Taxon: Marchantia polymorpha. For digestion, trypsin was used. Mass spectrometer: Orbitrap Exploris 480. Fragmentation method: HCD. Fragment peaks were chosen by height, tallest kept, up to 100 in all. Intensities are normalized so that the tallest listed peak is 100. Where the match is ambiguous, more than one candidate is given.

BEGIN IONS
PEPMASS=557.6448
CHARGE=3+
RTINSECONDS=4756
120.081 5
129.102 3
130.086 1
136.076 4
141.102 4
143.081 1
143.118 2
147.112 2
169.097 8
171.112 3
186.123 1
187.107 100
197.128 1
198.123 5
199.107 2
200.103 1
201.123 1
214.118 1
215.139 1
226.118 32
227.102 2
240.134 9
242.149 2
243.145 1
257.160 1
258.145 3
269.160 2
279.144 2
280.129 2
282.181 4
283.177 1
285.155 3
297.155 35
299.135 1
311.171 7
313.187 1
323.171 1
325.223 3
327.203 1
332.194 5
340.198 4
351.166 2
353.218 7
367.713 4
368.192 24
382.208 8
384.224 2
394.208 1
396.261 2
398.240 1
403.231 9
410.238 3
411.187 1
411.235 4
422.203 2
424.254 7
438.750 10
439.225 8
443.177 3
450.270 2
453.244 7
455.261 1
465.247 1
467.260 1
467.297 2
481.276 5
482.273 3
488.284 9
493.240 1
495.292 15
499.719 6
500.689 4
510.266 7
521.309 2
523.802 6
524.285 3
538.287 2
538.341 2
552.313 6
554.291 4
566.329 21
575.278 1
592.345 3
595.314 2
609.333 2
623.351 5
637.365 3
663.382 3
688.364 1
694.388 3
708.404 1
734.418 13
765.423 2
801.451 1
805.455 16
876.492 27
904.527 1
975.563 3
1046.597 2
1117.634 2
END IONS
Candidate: APAIAAAPAAAVAAPQAAPA (prob. 0.99)
Mods: none
Precursor error: -1.5 ppm
Matched intensity: 67%
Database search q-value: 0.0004
Neutral mass: 1669.913 Da
Peptide ends: one end was not made by the enzyme
Order not shown by the fragments: A1-P2, P15-A17, P19-A20
Peak identities: y_2 = 187.11, int. APQ = 297.16, int. PQ = 226.12, b_11 = 876.49, int. AAPQ = 368.19, b_7 = 566.33, b_10 = 805.46, b_6 = 495.29, b_9 = 734.42, b_3 = 240.13, b_2 = 169.10, y_4-18 = 311.17, b_4 = 353.22, b_5 = 424.25, int. PQ-28 = 198.12, int. PAAAVA = 481.28, a_2 = 141.10, int. PAI = 282.18, y_6 = 554.29, b_12 = 975.56, int. PAAAV = 410.24, a_4 = 325.22, y_3 = 258.15, b_8 = 663.38, int. AV = 171.11, a_6 = 467.30, int. AV-28 = 143.12, b_13 = 1046.60, a_5 = 396.26, b_14 = 1117.63, int. AAV = 242.15, int. AA = 143.08, int. AAA = 214.12, int. AAAV = 313.19, int. QA = 200.10, int. AIAA = 327.20, int. PQAAP = 465.25